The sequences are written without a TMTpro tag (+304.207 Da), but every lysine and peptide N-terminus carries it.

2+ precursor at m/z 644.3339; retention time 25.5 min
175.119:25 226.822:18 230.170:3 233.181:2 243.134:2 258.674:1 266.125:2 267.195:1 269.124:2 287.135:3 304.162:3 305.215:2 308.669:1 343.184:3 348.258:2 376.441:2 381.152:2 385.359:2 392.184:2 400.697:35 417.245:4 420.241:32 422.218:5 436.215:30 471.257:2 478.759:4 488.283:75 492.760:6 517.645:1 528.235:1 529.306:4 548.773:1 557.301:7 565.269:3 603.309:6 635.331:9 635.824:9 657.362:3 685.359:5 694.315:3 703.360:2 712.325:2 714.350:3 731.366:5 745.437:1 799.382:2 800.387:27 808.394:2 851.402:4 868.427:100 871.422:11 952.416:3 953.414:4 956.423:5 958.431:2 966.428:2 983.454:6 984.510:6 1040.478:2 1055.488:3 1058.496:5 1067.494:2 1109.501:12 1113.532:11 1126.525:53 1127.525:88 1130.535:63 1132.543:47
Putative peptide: DHQDALER (prob. 99%)
Formula: C47[13C]7H87N15[15N]2O19; Calculated monoisotopic mass: 1286.6540 Da; Precursor mass error: -0.6 ppm; Cleavages seen: 7 of 7; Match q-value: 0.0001; Organism: Bdellovibrio bacteriovorus; Precursor neutral mass: 1286.653 Da; Stretches of unproven order: none
What each peak is:
175.119 → y_1
304.162 → y_2
417.245 → y_3
488.283 → y_4
603.309 → y_5
731.366 → y_6
868.427 → y_7
420.241 → b_1
557.301 → b_2
685.359 → b_3
800.387 → b_4
400.697 → b_4²⁺
871.422 → b_5
436.215 → b_5²⁺
984.510 → b_6
492.760 → b_6²⁺
287.135 → y_2-NH3
471.257 → y_4-NH3
851.402 → y_7-NH3
392.184 → b_4-NH3²⁺
529.306 → a_2
657.362 → a_3
635.331 → parent-H2O²⁺
635.824 → parent-NH3²⁺
243.134 → internal LE
266.125 → internal HQ
381.152 → internal HQD
305.215 → tag ion

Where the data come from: The sample derives from Bdellovibrio bacteriovorus HD100. Proteins were cut into peptides with trypsin. Analysis was carried out on Orbitrap Fusion Lumos.